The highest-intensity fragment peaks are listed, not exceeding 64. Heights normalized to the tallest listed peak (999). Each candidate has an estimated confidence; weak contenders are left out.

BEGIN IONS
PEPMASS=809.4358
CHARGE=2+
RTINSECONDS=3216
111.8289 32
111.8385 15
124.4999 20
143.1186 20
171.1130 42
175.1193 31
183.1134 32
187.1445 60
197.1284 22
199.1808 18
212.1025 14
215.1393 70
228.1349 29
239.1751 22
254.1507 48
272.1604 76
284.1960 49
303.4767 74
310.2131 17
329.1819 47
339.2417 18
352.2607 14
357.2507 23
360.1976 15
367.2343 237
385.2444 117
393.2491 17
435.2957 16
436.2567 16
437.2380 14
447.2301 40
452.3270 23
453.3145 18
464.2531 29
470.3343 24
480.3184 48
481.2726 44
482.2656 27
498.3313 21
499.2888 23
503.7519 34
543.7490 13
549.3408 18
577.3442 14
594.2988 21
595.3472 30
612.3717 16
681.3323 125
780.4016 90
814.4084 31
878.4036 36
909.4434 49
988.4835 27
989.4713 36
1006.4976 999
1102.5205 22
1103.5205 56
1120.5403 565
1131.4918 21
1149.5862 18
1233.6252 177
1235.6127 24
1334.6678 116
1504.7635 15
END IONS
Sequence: IGITINPEVSFSGQR
Match probability: 0.99
PTMs: none
Formula: C71H116N20O23
Error: +3.0 ppm
Share of listed intensity explained: 84%
Backbone bonds with an ion: 13 of 14
Organism: Drosophila melanogaster
Neutral mass: 1616.857 Da
Fragment matches:
- a2, 143.1186
- b2, 171.1130
- y1, 175.1193
- int. IT-CO, 187.1445
- int. IT-H2O, 197.1284
- int. NP, 212.1025
- int. IT, 215.1393
- int. IN, 228.1349
- int. GIT-H2O, 254.1507
- int. GIT, 272.1604
- b3, 284.1960
- int. TIN, 329.1819
- a4, 357.2507
- y3, 360.1976
- b4-H2O, 367.2343
- b4, 385.2444
- y4, 447.2301
- a5, 470.3343
- b5-H2O, 480.3184
- b5, 498.3313
- y9^2+, 503.7519
- y5, 594.2988
- b6-NH3, 595.3472
- b6, 612.3717
- y6, 681.3323
- y7, 780.4016
- y8, 909.4434
- y9-H2O, 988.4835
- y9-NH3, 989.4713
- y9, 1006.4976
- y10-H2O, 1102.5205
- y10-NH3, 1103.5205
- y10, 1120.5403
- y11, 1233.6252
- y12, 1334.6678
- y14, 1504.7635

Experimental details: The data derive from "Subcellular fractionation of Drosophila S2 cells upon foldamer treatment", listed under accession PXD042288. The sample was obtained from Drosophila melanogaster. The sample: material: cultured cells; medium: Schneider's Drosophila medium; time: 48 h. Digested with trypsin. Acquisition: HCD on Q Exactive HF.